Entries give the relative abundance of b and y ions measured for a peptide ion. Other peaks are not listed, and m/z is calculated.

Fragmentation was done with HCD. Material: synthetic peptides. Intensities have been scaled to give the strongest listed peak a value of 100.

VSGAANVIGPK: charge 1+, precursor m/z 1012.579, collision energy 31
244.166 16 y_2
301.187 95 y_3
315.166 13 b_4
386.203 11 b_5
414.271 100 y_4
500.246 62 b_6
513.340 30 y_5
599.315 76 b_7
627.382 20 y_6
698.420 13 y_7
712.399 21 b_8
826.478 14 y_9
913.510 10 y_10